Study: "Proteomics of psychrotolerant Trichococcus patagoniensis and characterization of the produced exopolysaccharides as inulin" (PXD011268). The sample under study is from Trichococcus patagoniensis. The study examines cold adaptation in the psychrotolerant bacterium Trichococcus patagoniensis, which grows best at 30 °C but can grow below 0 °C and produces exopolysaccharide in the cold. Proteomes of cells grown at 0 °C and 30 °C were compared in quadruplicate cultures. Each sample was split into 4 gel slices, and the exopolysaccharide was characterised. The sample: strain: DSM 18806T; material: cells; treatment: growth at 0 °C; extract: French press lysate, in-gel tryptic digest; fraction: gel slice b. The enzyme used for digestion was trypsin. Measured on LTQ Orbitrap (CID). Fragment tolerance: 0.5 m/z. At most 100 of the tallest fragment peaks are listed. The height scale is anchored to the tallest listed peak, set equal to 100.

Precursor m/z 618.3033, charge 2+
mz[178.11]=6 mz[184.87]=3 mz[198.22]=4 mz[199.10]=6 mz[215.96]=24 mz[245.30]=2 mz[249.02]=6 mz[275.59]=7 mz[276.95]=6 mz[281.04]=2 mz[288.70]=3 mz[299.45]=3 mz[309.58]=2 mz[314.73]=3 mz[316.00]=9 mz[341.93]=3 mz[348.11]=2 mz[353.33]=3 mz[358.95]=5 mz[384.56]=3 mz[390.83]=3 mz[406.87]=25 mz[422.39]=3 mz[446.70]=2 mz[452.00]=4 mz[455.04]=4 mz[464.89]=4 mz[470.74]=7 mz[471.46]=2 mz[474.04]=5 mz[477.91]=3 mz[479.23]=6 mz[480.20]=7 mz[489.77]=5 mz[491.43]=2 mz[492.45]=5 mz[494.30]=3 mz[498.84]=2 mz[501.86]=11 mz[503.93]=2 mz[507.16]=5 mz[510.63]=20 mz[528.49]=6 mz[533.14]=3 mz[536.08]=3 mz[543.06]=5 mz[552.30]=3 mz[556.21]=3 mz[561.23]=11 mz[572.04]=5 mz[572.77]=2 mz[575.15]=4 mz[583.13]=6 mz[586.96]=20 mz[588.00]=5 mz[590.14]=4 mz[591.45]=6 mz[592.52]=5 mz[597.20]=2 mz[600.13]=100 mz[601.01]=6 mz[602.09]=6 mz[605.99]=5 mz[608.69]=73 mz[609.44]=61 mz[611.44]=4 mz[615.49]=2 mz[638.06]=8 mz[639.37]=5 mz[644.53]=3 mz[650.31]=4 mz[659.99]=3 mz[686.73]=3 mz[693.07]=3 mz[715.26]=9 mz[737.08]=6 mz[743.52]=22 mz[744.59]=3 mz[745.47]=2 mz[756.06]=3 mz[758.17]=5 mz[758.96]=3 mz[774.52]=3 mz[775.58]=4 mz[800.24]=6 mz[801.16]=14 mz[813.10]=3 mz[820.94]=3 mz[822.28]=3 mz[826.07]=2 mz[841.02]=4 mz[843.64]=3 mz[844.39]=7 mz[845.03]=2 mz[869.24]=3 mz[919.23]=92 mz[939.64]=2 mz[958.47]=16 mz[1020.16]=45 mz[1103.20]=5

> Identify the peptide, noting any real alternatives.
NTTPDSITMQK
Probability correct: 0.85
Runners-up: something else, 0.15

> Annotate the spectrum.
507.16: y4
822.28: y7
919.23: y8
1020.16: y9
510.63: y9^2
561.23: y10^2
215.96: b2
501.86: y9-H2O^2

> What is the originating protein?
UDP-N-acetylmuramyl-tripeptide synthetase (murE, A0A2T5IMI4), residues 154 to 164.

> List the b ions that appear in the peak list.
b2.